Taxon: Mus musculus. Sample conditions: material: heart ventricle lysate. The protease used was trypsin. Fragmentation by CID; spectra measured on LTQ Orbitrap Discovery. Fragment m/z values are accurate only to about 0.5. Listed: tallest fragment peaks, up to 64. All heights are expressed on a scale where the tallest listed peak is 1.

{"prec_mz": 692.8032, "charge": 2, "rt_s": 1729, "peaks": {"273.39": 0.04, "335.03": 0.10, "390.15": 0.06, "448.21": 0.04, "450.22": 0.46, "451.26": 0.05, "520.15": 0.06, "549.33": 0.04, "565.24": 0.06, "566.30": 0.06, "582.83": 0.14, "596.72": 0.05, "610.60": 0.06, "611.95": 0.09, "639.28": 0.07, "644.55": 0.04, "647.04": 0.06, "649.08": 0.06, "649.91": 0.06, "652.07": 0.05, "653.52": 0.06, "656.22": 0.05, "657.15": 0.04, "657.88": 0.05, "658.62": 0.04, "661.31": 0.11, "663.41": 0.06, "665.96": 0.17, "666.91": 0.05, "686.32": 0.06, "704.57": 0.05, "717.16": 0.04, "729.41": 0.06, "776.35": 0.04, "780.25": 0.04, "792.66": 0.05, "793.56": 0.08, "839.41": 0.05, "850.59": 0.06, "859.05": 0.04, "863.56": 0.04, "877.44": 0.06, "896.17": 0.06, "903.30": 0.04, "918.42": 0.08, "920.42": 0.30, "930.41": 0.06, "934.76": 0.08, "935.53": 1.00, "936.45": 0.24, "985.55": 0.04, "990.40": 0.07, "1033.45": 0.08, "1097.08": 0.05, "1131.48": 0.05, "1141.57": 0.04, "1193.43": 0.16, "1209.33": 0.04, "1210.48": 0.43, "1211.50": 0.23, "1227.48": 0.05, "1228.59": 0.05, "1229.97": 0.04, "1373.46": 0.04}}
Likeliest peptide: (cam)-YNISREDC(cam)DR (confidence 90%)
Formula: C54H85N19O22S
Monoisotopic mass: 1383.5837 Da
Explained intensity: 55%
Cleavages seen: 6 of 9
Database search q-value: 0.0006
Fragment annotation: 335.03 = b2; 448.21 = b3; 450.22 = y3; 451.26 = y3 M+1; 565.24 = y4; 582.83 = y9^2; 663.41 = a5; 918.42 = b7-17; 920.42 = y7-17; 935.53 = b7; 936.45 = b7 M+1; 1033.45 = y8-17; 1193.43 = b9-17; 1210.48 = b9; 1211.50 = b9 M+1